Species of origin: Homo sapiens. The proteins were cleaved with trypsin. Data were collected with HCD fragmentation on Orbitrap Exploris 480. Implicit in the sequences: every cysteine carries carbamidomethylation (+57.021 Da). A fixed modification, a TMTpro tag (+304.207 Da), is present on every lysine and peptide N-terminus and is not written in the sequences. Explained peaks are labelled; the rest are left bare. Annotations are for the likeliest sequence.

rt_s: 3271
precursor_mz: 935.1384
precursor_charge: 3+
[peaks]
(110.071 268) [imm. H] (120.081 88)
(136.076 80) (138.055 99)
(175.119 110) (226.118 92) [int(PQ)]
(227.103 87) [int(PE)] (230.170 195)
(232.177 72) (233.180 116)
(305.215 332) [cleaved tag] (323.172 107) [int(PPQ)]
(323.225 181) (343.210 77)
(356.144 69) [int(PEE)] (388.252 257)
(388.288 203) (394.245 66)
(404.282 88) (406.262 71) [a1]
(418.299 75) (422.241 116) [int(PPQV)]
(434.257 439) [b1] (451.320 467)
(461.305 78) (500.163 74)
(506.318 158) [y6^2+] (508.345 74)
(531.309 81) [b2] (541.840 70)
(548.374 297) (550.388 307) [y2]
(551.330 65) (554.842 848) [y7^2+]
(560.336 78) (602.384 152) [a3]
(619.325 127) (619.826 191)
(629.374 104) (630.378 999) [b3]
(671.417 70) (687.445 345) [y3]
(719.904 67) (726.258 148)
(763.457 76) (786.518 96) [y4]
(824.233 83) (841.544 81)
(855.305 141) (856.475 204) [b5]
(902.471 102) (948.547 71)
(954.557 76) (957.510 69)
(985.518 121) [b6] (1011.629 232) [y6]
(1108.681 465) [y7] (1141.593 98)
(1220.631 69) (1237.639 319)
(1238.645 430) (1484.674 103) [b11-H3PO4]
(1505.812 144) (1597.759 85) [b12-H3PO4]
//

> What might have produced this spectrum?
EPVPEEGS(ph)EDELPPQVHKV
Estimated probability: 0.99
Could also be: none close

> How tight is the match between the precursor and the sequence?
m/z (calc) = 935.1397; error = -1.4 ppm.

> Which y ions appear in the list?
y2, y3, y4, y6 and y7.

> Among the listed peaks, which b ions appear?
b1, b2, b3, b5 and b6.